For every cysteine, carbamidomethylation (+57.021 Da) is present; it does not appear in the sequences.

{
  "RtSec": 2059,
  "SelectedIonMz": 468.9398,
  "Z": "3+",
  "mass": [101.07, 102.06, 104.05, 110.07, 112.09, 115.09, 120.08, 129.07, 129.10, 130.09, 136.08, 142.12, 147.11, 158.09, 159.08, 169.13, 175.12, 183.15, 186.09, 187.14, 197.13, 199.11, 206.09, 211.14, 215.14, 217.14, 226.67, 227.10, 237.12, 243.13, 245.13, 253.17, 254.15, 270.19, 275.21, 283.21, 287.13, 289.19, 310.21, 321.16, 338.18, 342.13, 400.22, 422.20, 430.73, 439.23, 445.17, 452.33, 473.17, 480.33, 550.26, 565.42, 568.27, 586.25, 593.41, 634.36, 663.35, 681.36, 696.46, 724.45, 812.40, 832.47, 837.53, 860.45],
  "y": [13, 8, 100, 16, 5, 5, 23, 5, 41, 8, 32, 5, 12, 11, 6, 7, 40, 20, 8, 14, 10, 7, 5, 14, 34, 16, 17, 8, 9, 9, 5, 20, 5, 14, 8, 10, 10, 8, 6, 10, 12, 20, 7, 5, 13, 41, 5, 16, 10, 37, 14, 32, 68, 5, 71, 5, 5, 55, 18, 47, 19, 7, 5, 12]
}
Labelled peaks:
y1	175.12
y2	338.18
y3	439.23
y4	568.27
y5	681.36
y6	812.40
b2	270.19
b4	480.33
b5	593.41
b6	724.45
b7	837.53
y1-NH3	158.09
y2-NH3	321.16
y3-NH3	422.20
y4-H2O	550.26
y5-H2O	663.35
b2-NH3	253.17
a4	452.33
a5	565.42
a6	696.46
PI-CO internal	183.15
PI internal	211.14
LE-CO internal	215.14
LM-CO internal	217.14
LE internal	243.13
LM internal	245.13
imm E	102.06
imm M	104.05
imm R-NH3	112.09
imm Y	136.08
Top candidate: LRPILMLETYR
Assignment confidence: 99%
Mods: none
Elemental formula: C64H109N17O16S
Theoretical neutral mass: 1403.7959 Da
Matched intensity: 69%
Cleavages seen: 8 of 10
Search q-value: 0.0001
Organism: Roseburia intestinalis
Measured neutral mass: 1403.798 Da
Residues whose order the peaks leave open: L1-R2, P3-I4

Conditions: Taxon: Roseburia intestinalis L1-82. Conditions of this sample: strain: L1-82; genome: PRJNA30005; medium: YCFA with 0.5% glucose; time: mid-exponential phase. Protein digestion was performed with trypsin. Setup: Q Exactive, HCD.